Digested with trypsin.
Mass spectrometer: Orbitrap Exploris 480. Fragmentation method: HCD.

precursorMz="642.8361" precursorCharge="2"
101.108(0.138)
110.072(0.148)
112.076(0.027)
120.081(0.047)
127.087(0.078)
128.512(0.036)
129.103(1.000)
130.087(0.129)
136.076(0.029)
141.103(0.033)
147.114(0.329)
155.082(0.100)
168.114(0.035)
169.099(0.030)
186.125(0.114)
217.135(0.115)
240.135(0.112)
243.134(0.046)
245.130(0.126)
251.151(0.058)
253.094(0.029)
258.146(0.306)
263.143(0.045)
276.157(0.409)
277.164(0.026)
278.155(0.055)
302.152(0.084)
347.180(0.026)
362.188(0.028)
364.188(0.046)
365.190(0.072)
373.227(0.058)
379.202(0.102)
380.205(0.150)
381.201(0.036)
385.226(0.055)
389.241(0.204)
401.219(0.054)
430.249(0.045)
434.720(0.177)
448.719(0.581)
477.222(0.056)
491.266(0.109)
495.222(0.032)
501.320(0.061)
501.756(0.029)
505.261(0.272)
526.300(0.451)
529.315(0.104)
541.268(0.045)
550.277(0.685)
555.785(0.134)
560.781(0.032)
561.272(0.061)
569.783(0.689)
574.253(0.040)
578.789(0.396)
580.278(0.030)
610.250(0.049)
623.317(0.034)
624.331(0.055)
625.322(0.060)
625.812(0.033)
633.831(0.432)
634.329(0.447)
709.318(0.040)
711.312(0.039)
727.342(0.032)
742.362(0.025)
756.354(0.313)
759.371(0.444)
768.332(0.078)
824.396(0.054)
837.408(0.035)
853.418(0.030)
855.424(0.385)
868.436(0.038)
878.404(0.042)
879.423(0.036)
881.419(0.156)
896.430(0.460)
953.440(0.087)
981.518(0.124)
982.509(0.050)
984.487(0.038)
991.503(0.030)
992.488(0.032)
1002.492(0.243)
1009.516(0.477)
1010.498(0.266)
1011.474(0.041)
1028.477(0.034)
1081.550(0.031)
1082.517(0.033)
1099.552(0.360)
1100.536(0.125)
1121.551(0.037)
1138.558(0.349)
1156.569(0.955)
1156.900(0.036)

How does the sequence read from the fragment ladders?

Precursor at m/z 642.8361 and 2+, hence neutral mass 1283.658 Da.

y ions read from the C-terminal end; the starting point is water plus a proton (19.018):
y1 147.114: +128.096 = K
y2 276.157: +129.043 = E
y3 389.241: +113.084 = L/I
y4 526.300: +137.059 = H
y6 756.354: +230.054 = a gap consistent with D + D
y7 855.424: +99.070 = V
y8 1002.492: +147.068 = F
y9 1099.552: +97.060 = P
y10 1156.569: +57.017 = G
From: last y ion; to: whole peptide (MH+); difference: 128.10 = K

b series, N-terminal residue first, counted from a proton (1.007):
b2 186.125: +185.118 = tentatively G + K, order unknown
b4 430.249: +244.124 = tentatively F + P, or L/I + M, order unknown
b5 529.315: +99.066 = V
b7 759.371: +230.056 = a gap consistent with D + D
b8 896.430: +137.059 = H
b9 1009.516: +113.086 = L/I
b10 1138.558: +129.042 = E
Gap between the last b ion and the whole peptide (MH+, less water): 128.10 = K

Putting the steps together: KGPFV[230.056]HLEK. This is not a full sequence. Read L as L or I.

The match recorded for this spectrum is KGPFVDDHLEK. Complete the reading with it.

The gap of 230.056 is DD, calculated 230.054.
Peptide mass: 1283.651 Da (calculated).

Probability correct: 99%
Interpreted peaks: 147.114 [y1], 276.157 [y2], 389.241 [y3], 526.300 [y4], 756.354 [y6], 855.424 [y7], 1002.492 [y8], 501.756 [y8 2+], 1099.552 [y9], 550.277 [y9 2+], 1156.569 [y10], 578.789 [y10 2+], 186.125 [b2], 430.249 [b4], 529.315 [b5], 759.371 [b7], 896.430 [b8], 448.719 [b8 2+], 1009.516 [b9], 505.261 [b9 2+], 1138.558 [b10], 569.783 [b10 2+], 129.103 [y1-H2O], 130.087 [y1-NH3], 258.146 [y2-H2O], 623.317 [y5-H2O], 837.408 [y7-H2O], 984.487 [y8-H2O], 1082.517 [y9-NH3], 541.268 [y9-H2O 2+], 168.114 [b2-H2O], 169.099 [b2-NH3], 991.503 [b9-H2O], 992.488 [b9-NH3], 560.781 [b10-H2O 2+], 561.272 [b10-NH3 2+], 101.108 [a1], 501.320 [a5], 868.436 [a8], 981.518 [a9], 633.831 [precursor-H2O 2+], 634.329 [precursor-NH3 2+], 127.087 [internal GP-CO], 155.082 [internal GP], 217.135 [internal PF-CO], 243.134 [internal LE], 245.130 [internal PF], 251.151 [internal HL], 253.094 [internal DH], 302.152 [internal GPF], 401.219 [internal GPFV], 495.222 [internal DHLE], 574.253 [internal PFVDD], 711.312 [internal PFVDDH], 110.072 [Imm-H], 120.081 [Imm-F]